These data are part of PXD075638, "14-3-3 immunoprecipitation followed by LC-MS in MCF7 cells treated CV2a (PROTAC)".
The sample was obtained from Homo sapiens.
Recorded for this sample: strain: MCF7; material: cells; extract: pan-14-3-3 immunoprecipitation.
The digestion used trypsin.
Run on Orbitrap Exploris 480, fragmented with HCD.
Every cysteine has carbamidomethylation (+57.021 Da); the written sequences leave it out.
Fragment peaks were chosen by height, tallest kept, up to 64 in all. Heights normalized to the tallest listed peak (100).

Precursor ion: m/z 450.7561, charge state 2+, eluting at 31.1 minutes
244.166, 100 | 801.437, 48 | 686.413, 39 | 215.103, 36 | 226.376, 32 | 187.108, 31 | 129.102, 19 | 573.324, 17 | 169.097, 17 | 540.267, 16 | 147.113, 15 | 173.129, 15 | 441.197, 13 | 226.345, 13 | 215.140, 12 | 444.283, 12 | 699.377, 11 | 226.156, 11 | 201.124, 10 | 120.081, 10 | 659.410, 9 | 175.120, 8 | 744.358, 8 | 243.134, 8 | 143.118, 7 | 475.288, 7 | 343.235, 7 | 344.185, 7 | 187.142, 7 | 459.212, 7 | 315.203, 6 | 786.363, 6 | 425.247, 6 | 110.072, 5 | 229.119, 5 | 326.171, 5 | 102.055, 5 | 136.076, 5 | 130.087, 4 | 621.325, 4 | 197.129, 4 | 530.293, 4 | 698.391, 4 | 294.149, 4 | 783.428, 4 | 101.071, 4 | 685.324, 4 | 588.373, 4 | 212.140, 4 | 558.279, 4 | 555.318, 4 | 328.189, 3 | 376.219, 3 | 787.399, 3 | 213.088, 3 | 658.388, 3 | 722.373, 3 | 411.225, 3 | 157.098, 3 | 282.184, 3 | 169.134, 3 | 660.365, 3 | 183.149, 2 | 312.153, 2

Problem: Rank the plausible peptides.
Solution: VDLETVPK
Confidence: confident

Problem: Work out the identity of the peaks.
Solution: imm(E) at 102.055, y1-H2O at 129.102, y1-NH3 at 130.087, y1 at 147.113, internal VP-CO at 169.134, internal TV-CO at 173.129, a2 at 187.108, internal VP at 197.129, internal TV at 201.124, b2 at 215.103, internal LE-CO at 215.140, y2-H2O at 226.156, internal DL at 229.119, internal LE at 243.134, y2 at 244.166, internal LET-H2O at 326.171, b3 at 328.189, y3 at 343.235, internal LET at 344.185, y4 at 444.283, internal DLET at 459.212, b5-H2O at 540.267, y5-H2O at 555.318, b5 at 558.279, y5 at 573.324, y6 at 686.413, y7-H2O at 783.428, y7 at 801.437

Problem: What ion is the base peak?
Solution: m/z 244.166 is labelled y2, which refers to the last 2 residues (PK), charge 1+.

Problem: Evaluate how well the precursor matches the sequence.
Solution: Calc. m/z 450.7555, error +1.4 ppm.

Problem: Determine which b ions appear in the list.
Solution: b2, b3 and b5.